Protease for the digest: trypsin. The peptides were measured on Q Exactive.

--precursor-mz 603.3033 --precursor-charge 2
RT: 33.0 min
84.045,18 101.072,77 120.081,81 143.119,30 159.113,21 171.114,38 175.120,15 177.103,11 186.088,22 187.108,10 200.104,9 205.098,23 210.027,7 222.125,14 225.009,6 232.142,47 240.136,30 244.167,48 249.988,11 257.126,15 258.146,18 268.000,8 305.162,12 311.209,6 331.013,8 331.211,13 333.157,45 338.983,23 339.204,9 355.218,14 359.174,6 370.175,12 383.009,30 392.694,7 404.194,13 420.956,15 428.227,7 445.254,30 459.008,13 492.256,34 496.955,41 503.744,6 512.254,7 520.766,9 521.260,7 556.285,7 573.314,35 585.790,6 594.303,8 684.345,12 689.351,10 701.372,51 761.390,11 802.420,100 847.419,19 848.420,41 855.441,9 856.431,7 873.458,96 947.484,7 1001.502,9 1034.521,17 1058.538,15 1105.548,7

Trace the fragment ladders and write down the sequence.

Precursor record: m/z 603.3033 | charge 2+ | neutral mass 1204.592 Da.

With water plus a proton (19.018) as the starting point, the y ladder from the C-terminus reads:
y1 175.120: +156.102 = R
y2 232.142: +57.022 = G
y3 331.211: +99.069 = V
y4 445.254: +114.043 = N
y5 573.314: +128.060 = Q
y6 701.372: +128.058 = Q
y7 802.420: +101.048 = T
y8 873.458: +71.038 = A
y10 1058.538: +185.080 = a gap that could be A + N, or G + Q
Difference between MH+ and the last y ion: 147.06 = F

b series from the N-terminal end, starting value H+ (1.007):
b2 205.098: +204.091 = a gap that could be F + G
b3 333.157: +128.059 = Q
b4 404.194: +71.037 = A

The complement of y 1058.538 lies 57.03 from b 205.098: G

matched_peptide = FGQATQQNVGR; calculated_mass = 1204.595 Da.

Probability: 0.99
Annotation: 802.420 is y7, 873.458 is y8, 120.081 is imm. F, 101.072 is imm. Q, 701.372 is y6, 232.142 is y2, 333.157 is b3, 573.314 is y5, 492.256 is y9-H2O²⁺, 445.254 is y4, 205.098 is b2, 186.088 is internal-GQ, 84.045 is imm. Q-NH3, 257.126 is internal-QQ, 175.120 is y1, 1058.538 is y10, 331.211 is y3, 404.194 is b4, 305.162 is a3, 684.345 is y6-NH3, 177.103 is a2, 855.441 is y8-H2O, 520.766 is y10-H2O²⁺, 200.104 is internal-QA, 594.303 is precursor-H2O²⁺, 856.431 is y8-NH3, 556.285 is y5-NH3, 521.260 is y10-NH3²⁺, 428.227 is y4-NH3